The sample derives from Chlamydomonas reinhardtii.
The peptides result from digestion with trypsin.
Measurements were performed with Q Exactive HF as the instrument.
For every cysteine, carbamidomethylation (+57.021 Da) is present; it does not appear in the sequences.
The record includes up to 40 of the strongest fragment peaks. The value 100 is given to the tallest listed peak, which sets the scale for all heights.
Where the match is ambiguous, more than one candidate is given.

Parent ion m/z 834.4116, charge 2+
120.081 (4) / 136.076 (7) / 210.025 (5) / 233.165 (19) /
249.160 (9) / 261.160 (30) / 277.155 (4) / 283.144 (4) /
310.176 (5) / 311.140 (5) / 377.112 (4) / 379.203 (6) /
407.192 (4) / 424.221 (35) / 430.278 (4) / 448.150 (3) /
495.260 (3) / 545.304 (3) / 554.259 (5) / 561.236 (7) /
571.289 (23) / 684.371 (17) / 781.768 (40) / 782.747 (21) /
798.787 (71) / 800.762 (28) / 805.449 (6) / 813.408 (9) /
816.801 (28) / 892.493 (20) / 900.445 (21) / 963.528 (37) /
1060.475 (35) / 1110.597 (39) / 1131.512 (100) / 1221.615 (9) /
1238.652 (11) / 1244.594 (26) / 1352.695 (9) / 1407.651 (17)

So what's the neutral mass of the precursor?
The calculation (m/z − 1.00728) × 2 returns 1666.809 Da.

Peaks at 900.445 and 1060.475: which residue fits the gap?
A difference of 160.030 is observed; it matches cysteine (C) with carbamidomethylation, residue mass 160.031.

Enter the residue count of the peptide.
It has 13 residues.

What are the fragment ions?
310.18 -> y2 +YK, 571.29 -> y4 +FN, 684.37 -> y5 +L, 813.41 -> y6 +E, 900.45 -> y7 +S, 1060.48 -> y8 +C, 1131.51 -> y9 +A, 1407.65 -> y11 +YI, 261.16 -> b2 +IF, 424.22 -> b3 +Y, 1244.59 -> b10, 407.19 -> y3-NH3, 554.26 -> y4-NH3, 233.17 -> a2, 249.16 -> int YI-CO, 277.16 -> int YI, 283.14 -> int FY-CO, 311.14 -> int FY, 377.11 -> int CSE, 448.15 -> int ACSE, 495.26 -> int FYIA, 120.08 -> imm F, 136.08 -> imm Y

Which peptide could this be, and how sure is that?
IFYIACSELFNYK, probability 99%

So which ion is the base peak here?
The identity of the m/z 1131.512 peak is y9: the last 9 residues (ACSELFNYK), charge 1+.

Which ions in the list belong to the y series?
y2, y4, y5, y6, y7, y8, y9 and y11.

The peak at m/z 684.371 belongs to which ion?
m/z 684.371 is identified as y5, representing the last 5 residues (LFNYK), charge 1+.

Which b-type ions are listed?
b2, b3 and b10.